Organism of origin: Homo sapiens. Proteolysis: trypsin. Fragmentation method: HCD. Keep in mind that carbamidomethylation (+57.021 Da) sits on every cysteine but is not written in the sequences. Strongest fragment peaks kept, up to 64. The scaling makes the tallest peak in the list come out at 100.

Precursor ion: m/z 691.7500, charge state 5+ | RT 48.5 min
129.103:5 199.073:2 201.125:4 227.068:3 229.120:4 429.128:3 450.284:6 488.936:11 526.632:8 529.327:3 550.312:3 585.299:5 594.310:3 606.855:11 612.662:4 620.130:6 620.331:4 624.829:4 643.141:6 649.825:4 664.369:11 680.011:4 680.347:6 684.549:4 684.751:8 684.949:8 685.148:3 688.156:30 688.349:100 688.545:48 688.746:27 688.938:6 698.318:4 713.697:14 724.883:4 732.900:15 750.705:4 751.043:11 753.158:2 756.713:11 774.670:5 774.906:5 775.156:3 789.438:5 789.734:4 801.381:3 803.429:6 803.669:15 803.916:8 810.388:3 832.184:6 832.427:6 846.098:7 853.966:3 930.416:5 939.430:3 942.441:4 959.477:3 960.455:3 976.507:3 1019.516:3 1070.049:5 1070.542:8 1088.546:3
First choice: EDDSIRPFKVETSDEEIHDLHQRIDKFR
Confidence in the match: probable, 90%
Lower-ranked matches: -
Mods: none
Chemical formula: C149H232N44O51
Calculated mass: 3453.6913 Da
Error: +6.4 ppm
Order taken from the database: E1-F8, S13-D14, H21-D25, K26-R28
What each peak is: int(SI) 201.125; b2-H2O 227.068; int(VE) 229.120; b4-H2O 429.128; y3 450.284; y11 3+ 488.936; y12 3+ 526.632; int(RPFK) 529.327; y8 2+ 550.312; b10-H2O 2+ 585.299; b10 2+ 594.310; y9 2+ 606.855; y14 3+ 612.662; b11-H2O 2+ 649.825; y10 2+ 664.369; y16 3+ 680.011; y16 3+ isotope 680.347; parent-H2O 5+ 688.156; parent-NH3 5+ 688.349; parent-NH3 5+ isotope 688.545; parent-NH3 5+ 2nd isotope 688.746; b6-H2O 698.318; y17 3+ 713.697; y11 2+ 732.900; y18 3+ 756.713; y12 2+ 789.438; y19 3+ 789.734; b14-H2O 2+ 801.381; b14 2+ 810.388; y20 3+ 832.427; y13 2+ 853.966; b16-H2O 2+ 930.416; b16 2+ 939.430; b8-H2O 942.441; b8 960.455; y16 2+ 1019.516; y17 2+ 1070.049; b9-H2O 1070.542; b9 1088.546